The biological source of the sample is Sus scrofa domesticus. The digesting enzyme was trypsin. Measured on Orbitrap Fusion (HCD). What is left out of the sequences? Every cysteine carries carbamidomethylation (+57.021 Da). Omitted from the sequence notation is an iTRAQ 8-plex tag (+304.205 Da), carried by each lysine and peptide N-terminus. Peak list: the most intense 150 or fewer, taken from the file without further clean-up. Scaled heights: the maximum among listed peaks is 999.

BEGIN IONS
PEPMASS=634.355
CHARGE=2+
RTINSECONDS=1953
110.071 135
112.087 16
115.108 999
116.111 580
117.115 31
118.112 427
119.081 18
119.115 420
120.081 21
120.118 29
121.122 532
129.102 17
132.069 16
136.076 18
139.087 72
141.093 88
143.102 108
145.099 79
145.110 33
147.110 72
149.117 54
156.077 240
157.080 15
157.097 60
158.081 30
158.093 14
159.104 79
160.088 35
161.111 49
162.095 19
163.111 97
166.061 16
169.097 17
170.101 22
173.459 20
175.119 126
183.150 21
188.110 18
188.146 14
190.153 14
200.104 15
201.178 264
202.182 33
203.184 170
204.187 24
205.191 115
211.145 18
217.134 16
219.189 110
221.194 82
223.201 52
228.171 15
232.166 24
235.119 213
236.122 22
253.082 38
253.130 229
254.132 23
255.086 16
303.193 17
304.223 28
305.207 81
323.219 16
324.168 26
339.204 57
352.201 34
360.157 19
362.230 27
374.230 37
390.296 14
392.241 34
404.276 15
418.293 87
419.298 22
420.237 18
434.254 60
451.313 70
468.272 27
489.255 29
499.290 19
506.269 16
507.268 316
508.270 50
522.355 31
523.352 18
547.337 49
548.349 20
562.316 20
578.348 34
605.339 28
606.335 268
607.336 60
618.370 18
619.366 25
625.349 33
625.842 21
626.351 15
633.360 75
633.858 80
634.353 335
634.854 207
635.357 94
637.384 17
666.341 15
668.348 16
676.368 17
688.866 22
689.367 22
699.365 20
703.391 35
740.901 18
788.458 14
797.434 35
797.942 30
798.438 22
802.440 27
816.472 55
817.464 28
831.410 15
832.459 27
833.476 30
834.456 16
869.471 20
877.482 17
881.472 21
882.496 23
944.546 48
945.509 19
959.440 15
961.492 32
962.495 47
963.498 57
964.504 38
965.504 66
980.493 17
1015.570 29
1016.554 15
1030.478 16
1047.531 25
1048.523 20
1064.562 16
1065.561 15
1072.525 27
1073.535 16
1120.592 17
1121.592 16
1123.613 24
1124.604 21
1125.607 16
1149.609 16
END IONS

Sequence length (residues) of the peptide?
The peptide has 9 residues.

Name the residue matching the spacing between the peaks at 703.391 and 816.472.
A difference of 113.081 is observed; it matches leucine or isoleucine (L/I), residue mass 113.084.

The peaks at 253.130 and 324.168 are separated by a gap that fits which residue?
Difference 71.038, in line with alanine (A) (residue mass 71.037).

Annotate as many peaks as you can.
H immonium: 110.07
reporter ion: 115.11
reporter ion: 116.11
reporter ion: 117.12
reporter ion: 118.11
reporter ion: 119.12
reporter ion: 120.12
reporter ion: 121.12
y1+: 156.08
y1+ 13C: 157.08
y2-H2O+: 235.12
y2-H2O+ 13C: 236.12
y2+: 253.13
y2+ 13C: 254.13
y3+: 324.17
int(PIQ): 339.20
b1+: 392.24
b2-H2O+: 489.26
b2+: 507.27
b2+ 13C: 508.27
a3+: 578.35
b3+: 606.34
b3+ 13C: 607.34
precursor-H2O++: 625.35
precursor-NH3++: 625.84
precursor++: 634.35
precursor++ 13C: 634.85
precursor++ 13C2: 635.36
b4+: 703.39
b5+: 816.47
b6+: 944.55
b7+: 1015.57

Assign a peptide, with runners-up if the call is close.
SDVPIQAPH (probable)

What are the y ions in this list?
y1, y2 and y3.

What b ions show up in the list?
b1, b2, b3, b4, b5, b6 and b7.

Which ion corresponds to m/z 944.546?
m/z 944.546 corresponds to b6+, i.e. the first 6 residues (SDVPIQ), charge 1+.